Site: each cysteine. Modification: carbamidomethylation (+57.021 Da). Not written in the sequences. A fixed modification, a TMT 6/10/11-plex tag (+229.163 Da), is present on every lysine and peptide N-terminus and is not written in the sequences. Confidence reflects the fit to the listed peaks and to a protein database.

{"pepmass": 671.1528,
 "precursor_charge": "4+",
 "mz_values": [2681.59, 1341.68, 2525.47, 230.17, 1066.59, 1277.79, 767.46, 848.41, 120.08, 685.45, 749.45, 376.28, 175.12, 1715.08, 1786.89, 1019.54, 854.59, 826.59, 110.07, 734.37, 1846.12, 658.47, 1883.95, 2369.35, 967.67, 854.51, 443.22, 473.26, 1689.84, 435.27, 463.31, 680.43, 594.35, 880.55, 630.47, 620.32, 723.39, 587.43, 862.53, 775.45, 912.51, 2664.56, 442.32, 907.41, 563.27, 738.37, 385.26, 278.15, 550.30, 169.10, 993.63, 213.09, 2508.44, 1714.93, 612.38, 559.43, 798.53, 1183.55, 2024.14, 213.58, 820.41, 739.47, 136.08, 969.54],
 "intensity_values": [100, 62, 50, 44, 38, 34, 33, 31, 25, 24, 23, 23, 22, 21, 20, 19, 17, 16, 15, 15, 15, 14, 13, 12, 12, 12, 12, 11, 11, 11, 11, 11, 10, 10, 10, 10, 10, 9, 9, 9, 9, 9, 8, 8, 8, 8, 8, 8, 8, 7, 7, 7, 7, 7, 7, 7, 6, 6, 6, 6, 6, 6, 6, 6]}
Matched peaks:
y(1) 376.28
y(3) 594.35
y(4) 723.39
y(10) 1714.93
y(13) 2024.14
b(1) 587.43
b(2) 658.47
b(4) 854.59
b(5) 967.67
b(9) 1715.08
b(10) 1846.12
a(1) 559.43
a(2) 630.47
a(4) 826.59
precursor 2681.59
immonium F 120.08
intact tag 230.17
Best match: KAPVLFNKEMIESMK (98%)
Modifications: only the fixed ones; Molecular formula: C111[13C]16H213N23[15N]4O30S2; Calculated monoisotopic mass: 2680.5831 Da; Error: -0.4 ppm; Share of listed intensity explained: 34%; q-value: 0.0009; Neutral mass: 2680.582 Da; Residues whose order the peaks leave open: P3-V4, F6-E9, S13-M14

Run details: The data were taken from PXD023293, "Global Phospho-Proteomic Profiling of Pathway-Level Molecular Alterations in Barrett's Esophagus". Sampled organism(s): Homo sapiens. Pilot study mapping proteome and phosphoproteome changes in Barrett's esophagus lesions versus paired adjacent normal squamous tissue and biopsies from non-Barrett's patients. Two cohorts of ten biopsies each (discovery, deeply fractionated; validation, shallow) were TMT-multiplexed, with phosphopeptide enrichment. Sample details: material: esophageal biopsy; multiplexed: Barrett's esophagus, paired adjacent normal and non-Barrett's control biopsies. Protease used: trypsin. Instrument: Q Exactive HF-X. Charge deconvolution was applied to those fragments whose charge was readable.